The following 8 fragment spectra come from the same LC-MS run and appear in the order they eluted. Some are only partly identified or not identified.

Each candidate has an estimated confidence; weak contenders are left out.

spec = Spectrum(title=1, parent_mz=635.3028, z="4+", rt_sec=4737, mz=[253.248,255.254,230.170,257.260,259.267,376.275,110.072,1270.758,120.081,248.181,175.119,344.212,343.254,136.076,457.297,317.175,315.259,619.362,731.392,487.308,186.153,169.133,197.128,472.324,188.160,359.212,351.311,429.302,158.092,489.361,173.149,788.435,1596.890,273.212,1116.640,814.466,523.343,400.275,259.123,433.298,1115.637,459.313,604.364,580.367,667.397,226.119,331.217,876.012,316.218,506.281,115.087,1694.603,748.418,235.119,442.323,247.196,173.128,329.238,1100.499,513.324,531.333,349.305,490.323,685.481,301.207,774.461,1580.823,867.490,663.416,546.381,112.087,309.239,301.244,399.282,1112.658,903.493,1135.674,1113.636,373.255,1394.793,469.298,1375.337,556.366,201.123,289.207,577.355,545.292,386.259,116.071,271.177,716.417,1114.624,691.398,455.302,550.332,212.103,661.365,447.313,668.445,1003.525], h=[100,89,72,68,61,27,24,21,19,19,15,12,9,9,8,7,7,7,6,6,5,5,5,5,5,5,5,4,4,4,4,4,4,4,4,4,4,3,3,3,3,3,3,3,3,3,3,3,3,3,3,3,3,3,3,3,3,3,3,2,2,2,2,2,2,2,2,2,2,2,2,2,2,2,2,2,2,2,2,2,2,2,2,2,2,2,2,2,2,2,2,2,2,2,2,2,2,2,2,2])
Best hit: [+229.1629]-LGSVSDYC[+45.9877]VHHC[+45.9877]VC[+45.9877]PVVVVR
Match confidence: highly likely, 90%
Peak labels:
* 110.072 = imm. H
* 112.087 = imm. R-NH3
* 136.076 = imm. Y
* 158.092 = y1-NH3
* 175.119 = y1
* 230.170 = whole tag
* 315.259 = a1
* 343.254 = b1
* 373.255 = y3
* 400.275 = b2
* 455.302 = y4-NH3
* 459.313 = a3
* 469.298 = b3-H2O
* 472.324 = y4
* 487.308 = b3
* 668.445 = y6
* 788.435 = b6
* 1100.499 = b8

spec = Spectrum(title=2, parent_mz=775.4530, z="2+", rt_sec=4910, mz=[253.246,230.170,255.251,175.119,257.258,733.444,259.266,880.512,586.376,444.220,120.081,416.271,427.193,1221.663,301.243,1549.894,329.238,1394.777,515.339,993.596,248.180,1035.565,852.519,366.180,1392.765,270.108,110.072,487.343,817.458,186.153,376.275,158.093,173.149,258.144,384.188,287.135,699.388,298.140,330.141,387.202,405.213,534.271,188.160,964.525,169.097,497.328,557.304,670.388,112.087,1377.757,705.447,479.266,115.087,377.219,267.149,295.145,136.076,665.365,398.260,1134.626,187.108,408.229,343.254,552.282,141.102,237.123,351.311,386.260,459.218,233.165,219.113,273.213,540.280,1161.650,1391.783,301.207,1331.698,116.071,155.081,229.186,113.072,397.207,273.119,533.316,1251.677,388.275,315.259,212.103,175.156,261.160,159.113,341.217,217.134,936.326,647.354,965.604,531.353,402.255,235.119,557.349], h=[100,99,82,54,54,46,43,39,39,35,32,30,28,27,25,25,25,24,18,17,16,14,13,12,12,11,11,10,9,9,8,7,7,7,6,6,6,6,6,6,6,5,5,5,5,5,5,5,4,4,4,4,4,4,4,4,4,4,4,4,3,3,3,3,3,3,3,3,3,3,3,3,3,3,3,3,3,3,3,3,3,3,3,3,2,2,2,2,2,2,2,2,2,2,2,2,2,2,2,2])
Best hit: [TMT6plex]-VSVAFFLIPGDR
Match confidence: almost certain, 99%
Bonds covered: 9 of 11
Peak labels:
* 112.087 = imm. R-NH3
* 120.081 = imm. F
* 155.081 = PG internal
* 158.093 = y1-NH3
* 159.113 = SV-CO internal
* 169.097 = SV-H2O internal
* 175.119 = y1
* 187.108 = SV internal
* 219.113 = AF internal
* 230.170 = whole tag
* 233.165 = FL-CO internal
* 258.144 = SVA internal
* 261.160 = FL internal
* 267.149 = FF-CO internal
* 270.108 = PGD internal
* 273.119 = y2-NH3
* 295.145 = FF internal
* 301.243 = a1
* 329.238 = b1
* 330.141 = y3-NH3
* 366.180 = AFF internal
* 388.275 = a2
* 398.260 = b2-H2O
* 405.213 = SVAF internal
* 408.229 = FFL internal
* 416.271 = b2
* 427.193 = y4-NH3
* 444.220 = y4
* 479.266 = AFFL internal
* 487.343 = a3
* 497.328 = b3-H2O
* 515.339 = b3
* 540.280 = y5-NH3
* 557.304 = y5
* 586.376 = b4
* 670.388 = y6
* 705.447 = a5
* 733.444 = b5
* 817.458 = y7
* 852.519 = a6
* 880.512 = b6
* 964.525 = y8
* 965.604 = a7
* 993.596 = b7
* 1035.565 = y9
* 1134.626 = y10
* 1221.663 = y11
* 1549.894 = prec

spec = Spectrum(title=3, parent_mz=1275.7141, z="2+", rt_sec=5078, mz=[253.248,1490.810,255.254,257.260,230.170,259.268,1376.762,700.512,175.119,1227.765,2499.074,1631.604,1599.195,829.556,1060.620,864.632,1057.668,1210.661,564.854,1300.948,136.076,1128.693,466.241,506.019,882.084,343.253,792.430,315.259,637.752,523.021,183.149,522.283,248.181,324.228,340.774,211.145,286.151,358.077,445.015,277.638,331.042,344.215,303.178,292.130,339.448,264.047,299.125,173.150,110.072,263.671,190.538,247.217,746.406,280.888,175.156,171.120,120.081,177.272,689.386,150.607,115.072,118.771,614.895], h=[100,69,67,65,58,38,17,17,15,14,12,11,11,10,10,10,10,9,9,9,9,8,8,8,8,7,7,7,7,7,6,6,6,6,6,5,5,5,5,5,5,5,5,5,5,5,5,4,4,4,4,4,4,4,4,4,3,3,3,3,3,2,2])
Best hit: [+229.1629]-LK[+229.1629]EVEAVC[+45.9877]NPIITAVYQR
Match confidence: highly likely, 90%
Peak labels:
* 136.076 = imm. Y
* 175.119 = y1
* 230.170 = whole tag
* 286.151 = y2-NH3
* 303.178 = y2
* 315.259 = a1
* 324.228 = PII internal
* 343.253 = b1
* 466.241 = y3
* 700.512 = b2
* 829.556 = b3
* 1057.668 = b5
* 1060.620 = y9
* 1128.693 = b6
* 1227.765 = b7
* 1376.762 = b8
* 1490.810 = b9

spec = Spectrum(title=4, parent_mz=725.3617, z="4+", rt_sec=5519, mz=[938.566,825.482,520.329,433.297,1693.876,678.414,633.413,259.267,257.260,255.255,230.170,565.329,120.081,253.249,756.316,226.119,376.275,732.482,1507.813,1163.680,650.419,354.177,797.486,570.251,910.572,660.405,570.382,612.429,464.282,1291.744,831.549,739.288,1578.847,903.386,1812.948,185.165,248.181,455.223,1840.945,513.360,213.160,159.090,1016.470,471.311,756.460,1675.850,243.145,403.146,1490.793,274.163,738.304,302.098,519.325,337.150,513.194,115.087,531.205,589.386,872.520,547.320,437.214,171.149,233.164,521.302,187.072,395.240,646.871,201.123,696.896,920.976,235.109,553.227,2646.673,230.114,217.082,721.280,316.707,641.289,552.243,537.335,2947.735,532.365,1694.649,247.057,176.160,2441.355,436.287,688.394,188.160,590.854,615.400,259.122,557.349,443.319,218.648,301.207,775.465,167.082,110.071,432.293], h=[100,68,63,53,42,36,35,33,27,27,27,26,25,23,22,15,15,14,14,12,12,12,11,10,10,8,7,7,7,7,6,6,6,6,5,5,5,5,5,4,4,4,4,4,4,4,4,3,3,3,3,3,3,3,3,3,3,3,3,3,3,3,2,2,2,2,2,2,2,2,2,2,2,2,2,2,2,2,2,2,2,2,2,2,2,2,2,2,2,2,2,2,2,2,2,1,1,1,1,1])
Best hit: [+229.1629]-AGIVWVNC[+45.9877]SQPC[+45.9877]FTQAPWGGVK[+229.1629]
Match confidence: more likely than not, 80%
Could also be: [+229.1629]-AGIVWVNC[+45.9877]SQPC[+45.9877]FTQAPWGVGK[+229.1629] - less likely, 10%
The order of two neighbouring residues is in doubt.
Peak labels for the first candidate:
* 120.081 = imm. F
* 159.090 = imm. W
* 230.170 = whole tag
* 301.207 = b1
* 376.275 = y1
* 443.319 = a3
* 471.311 = b3
* 532.365 = y3
* 570.382 = b4
* 589.386 = y4
* 756.460 = b5
* 775.465 = y5
* 872.520 = y6

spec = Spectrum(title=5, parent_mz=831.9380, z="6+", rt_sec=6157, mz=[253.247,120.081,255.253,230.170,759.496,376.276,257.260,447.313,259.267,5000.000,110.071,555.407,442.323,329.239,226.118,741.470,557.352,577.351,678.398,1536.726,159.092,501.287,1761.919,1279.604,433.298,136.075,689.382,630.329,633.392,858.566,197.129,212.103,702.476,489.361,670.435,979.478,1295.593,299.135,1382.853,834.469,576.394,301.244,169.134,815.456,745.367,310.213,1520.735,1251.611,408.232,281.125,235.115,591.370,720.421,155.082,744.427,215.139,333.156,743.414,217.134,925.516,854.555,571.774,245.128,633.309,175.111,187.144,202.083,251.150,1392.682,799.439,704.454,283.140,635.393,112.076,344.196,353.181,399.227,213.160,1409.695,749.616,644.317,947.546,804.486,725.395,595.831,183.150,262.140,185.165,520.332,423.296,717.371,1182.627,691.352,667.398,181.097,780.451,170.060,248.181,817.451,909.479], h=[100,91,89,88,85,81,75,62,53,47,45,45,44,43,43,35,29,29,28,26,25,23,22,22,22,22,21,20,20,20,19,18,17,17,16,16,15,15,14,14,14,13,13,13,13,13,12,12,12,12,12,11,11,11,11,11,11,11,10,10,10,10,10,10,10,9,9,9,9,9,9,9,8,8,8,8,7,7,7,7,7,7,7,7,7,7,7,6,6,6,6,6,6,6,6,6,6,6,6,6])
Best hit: [TMT6plex]-DGQNTPHYHLQFFTLEPNSVFLPVLLHAAM[Oxidation]VFYVHTGSGK[TMT6plex]
Match confidence: highly likely, 90%
Bonds covered: 13 of 39
Peak labels:
* 110.071 = imm. H
* 120.081 = imm. F
* 136.075 = imm. Y
* 202.083 = GSG internal
* 230.170 = whole tag
* 281.125 = PNS-H2O internal
* 299.135 = PNS internal
* 310.213 = LPV internal
* 376.276 = y1
* 399.227 = y6-H2O^2+
* 408.232 = y6^2+
* 423.296 = LPVL internal
* 433.298 = y2
* 520.332 = y3
* 571.774 = b8^2+
* 577.351 = y4
* 644.317 = b4
* 678.398 = y5
* 717.371 = a5
* 745.367 = b5
* 815.456 = y6
* 979.478 = b7
* 1251.611 = a9
* 1279.604 = b9
* 1392.682 = b10
* 1520.735 = b11

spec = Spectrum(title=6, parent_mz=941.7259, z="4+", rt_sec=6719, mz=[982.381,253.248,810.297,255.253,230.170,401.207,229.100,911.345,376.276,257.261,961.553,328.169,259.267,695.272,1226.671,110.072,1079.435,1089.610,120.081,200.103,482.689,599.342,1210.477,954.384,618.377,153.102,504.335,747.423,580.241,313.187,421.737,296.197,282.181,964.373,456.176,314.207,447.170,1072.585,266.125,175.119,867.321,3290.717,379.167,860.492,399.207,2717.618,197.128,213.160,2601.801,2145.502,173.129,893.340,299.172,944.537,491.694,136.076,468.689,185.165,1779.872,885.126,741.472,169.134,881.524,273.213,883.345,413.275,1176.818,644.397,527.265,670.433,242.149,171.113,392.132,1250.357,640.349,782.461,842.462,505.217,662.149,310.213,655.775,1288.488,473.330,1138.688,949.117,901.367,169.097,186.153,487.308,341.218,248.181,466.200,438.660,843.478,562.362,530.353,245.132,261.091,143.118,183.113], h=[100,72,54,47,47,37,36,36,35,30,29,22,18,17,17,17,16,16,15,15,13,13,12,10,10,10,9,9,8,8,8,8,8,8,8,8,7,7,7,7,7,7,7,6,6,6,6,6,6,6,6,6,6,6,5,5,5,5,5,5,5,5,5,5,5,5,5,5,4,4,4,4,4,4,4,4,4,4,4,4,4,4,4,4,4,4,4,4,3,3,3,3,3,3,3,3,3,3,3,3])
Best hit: [+229.1629]-C[+45.9877]SNDDTAPMVAQLVTVIMMELHQTLENQK[+229.1629]
Match confidence: highly likely, 90%
Peak labels:
* 110.072 = imm. H
* 230.170 = whole tag
* 296.197 = LVT-H2O internal
* 299.172 = VAQ internal
* 313.187 = AQL internal
* 314.207 = LVT internal
* 328.169 = PMV internal
* 341.218 = QLV internal
* 376.276 = y1
* 379.167 = b1
* 392.132 = MME internal
* 399.207 = APMV internal
* 413.275 = LVTV internal
* 466.200 = b2
* 487.308 = y2-NH3
* 504.335 = y2
* 505.217 = IMME internal
* 527.265 = PMVAQ internal
* 580.241 = b3
* 618.377 = y3
* 640.349 = PMVAQL internal
* 695.272 = b4
* 747.423 = y4
* 810.297 = b5
* 843.478 = y5-NH3
* 883.345 = a6
* 893.340 = b6-H2O
* 911.345 = b6
* 954.384 = a7
* 961.553 = y6
* 964.373 = b7-H2O
* 982.381 = b7
* 1072.585 = y7-NH3
* 1079.435 = b8
* 1089.610 = y7
* 1210.477 = b9
* 1226.671 = y8

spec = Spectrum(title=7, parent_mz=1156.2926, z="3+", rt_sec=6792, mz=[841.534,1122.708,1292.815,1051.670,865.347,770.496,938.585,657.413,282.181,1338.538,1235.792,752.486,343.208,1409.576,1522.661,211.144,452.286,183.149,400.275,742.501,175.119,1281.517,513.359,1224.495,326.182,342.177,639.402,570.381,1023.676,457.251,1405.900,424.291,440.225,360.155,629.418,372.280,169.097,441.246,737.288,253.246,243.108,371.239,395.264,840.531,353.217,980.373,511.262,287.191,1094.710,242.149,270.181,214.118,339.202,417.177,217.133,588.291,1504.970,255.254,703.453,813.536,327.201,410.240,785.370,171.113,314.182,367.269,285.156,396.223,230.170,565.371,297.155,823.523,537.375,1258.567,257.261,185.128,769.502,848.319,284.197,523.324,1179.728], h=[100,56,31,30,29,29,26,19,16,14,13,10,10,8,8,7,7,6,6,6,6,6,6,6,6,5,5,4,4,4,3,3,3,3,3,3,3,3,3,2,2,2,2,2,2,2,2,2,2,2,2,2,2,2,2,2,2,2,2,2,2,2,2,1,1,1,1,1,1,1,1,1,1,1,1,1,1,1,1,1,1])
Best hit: [+229.1629]-GIIGSIAPLAIGLVVGANVLAGGPFDGAC[+45.9877]MNPAR
Match confidence: highly likely, 90%
Peak labels:
* 169.097 = AP internal
* 171.113 = IG internal
* 175.119 = y1
* 183.149 = PL-CO internal
* 185.128 = IA internal
* 211.144 = PL internal
* 214.118 = NV internal
* 230.170 = whole tag
* 242.149 = AIG internal
* 243.108 = GAN internal
* 270.181 = GLV internal
* 282.181 = IAP internal
* 284.197 = IIG internal
* 285.156 = ANV internal
* 287.191 = b1
* 326.182 = y3-NH3
* 327.201 = NVL internal
* 342.177 = VGAN internal
* 343.208 = y3
* 353.217 = APLA internal
* 360.155 = PFD internal
* 372.280 = a2
* 395.264 = IAPL internal
* 400.275 = b2
* 417.177 = GPFD internal
* 440.225 = y4-NH3
* 452.286 = PLAIG internal
* 457.251 = y4
* 513.359 = b3
* 565.371 = PLAIGL internal
* 570.381 = b4
* 588.291 = y5
* 629.418 = a5
* 639.402 = b5-H2O
* 657.413 = b5
* 737.288 = y6
* 742.501 = a6
* 752.486 = b6-H2O
* 770.496 = b6
* 813.536 = a7
* 823.523 = b7-H2O
* 841.534 = b7
* 848.319 = y8-NH3
* 865.347 = y8
* 938.585 = b8
* 980.373 = y9
* 1023.676 = a9
* 1051.670 = b9
* 1094.710 = a10
* 1122.708 = b10
* 1224.495 = y11
* 1235.792 = b11
* 1281.517 = y12
* 1292.815 = b12
* 1338.538 = y13
* 1405.900 = b13
* 1409.576 = y14
* 1504.970 = b14
* 1522.661 = y15

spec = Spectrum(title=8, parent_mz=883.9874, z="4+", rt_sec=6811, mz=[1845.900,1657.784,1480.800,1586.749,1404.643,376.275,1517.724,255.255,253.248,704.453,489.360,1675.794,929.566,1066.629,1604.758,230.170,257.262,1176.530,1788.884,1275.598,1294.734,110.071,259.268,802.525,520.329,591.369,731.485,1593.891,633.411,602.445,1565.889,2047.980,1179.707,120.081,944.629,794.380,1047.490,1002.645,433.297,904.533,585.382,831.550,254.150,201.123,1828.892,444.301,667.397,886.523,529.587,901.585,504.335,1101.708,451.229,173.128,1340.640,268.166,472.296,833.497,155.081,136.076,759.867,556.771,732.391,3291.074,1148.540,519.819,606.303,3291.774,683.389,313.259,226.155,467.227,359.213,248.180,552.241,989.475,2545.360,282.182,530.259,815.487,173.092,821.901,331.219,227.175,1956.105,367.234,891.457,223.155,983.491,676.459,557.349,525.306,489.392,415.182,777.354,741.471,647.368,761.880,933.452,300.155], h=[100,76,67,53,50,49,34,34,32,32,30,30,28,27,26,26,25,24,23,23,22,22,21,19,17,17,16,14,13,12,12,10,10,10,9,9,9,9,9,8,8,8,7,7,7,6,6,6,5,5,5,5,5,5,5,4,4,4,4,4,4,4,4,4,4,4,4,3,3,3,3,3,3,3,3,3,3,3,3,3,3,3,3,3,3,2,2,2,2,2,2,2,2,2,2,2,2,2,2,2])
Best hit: [TMT6plex]-YM[Oxidation]QQHNEVELSALGMAIATVVTVAEILK[TMT6plex]
Match confidence: almost certain, 99%
Bonds covered: 19 of 27
Peak labels:
* 110.071 = imm. H
* 136.076 = imm. Y
* 155.081 = AT-H2O internal
* 173.092 = AT internal
* 173.128 = LS-CO internal
* 201.123 = LS internal
* 227.175 = IL internal
* 230.170 = whole tag
* 300.155 = VAE internal
* 376.275 = y1
* 467.227 = b5^2+
* 489.360 = y2
* 602.445 = y3
* 731.485 = y4
* 732.391 = b4-CH4SO
* 802.525 = y5
* 901.585 = y6
* 929.566 = y16^2+
* 933.452 = b5
* 983.491 = b6-CH4SO
* 1002.645 = y7
* 1047.490 = b6
* 1101.708 = y8
* 1148.540 = a7
* 1176.530 = b7
* 1275.598 = b8
* 1340.640 = b9-CH4SO
* 1404.643 = b9
* 1517.724 = b10
* 1586.749 = b11-H2O
* 1604.758 = b11
* 1657.784 = b12-H2O
* 1675.794 = b12
* 1788.884 = b13
* 1845.900 = b14
* 2047.980 = b16

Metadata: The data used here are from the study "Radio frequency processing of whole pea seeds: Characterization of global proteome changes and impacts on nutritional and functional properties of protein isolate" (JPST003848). The sample material stems from Lathyrus oleraceus subsp. oleraceus. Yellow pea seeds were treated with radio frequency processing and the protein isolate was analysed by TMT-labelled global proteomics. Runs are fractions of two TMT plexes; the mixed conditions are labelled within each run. Sample details: material: seed protein isolate. Digestion protease: trypsin. Note that the instrument was Q Exactive.